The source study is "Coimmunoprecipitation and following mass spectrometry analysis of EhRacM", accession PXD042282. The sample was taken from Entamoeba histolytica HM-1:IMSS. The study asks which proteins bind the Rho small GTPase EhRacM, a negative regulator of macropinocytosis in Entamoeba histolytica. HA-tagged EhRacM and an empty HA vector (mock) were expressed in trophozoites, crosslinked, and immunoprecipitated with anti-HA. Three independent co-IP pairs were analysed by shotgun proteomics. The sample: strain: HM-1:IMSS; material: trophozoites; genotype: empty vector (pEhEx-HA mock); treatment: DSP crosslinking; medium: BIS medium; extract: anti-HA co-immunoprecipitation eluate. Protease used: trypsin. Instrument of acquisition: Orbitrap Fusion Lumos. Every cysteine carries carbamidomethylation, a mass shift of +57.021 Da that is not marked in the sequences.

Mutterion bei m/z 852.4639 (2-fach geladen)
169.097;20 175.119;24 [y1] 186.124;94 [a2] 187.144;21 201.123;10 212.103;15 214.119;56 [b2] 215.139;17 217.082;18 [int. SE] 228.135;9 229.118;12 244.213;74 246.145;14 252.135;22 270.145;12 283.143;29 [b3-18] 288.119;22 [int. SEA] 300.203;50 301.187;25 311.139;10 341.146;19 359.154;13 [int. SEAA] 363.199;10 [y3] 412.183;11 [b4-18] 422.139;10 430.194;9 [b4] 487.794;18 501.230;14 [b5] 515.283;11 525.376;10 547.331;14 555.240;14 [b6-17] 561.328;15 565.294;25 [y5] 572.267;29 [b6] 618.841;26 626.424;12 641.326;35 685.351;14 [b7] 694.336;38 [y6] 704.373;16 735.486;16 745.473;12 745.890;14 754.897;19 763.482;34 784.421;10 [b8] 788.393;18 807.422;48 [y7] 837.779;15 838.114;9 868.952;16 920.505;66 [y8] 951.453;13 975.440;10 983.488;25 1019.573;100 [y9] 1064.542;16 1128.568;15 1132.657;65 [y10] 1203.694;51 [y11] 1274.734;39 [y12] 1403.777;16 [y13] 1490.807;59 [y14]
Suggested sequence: NVSEAAIVLLETTSTR (confidence 99%)
Molecular formula: C72H126N20O27
Mass error: +1.8 ppm
Intensity explained: 55%
Backbone bonds with an ion: 12 of 15
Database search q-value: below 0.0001
Species: Entamoeba histolytica
Observed mass: 1702.913 Da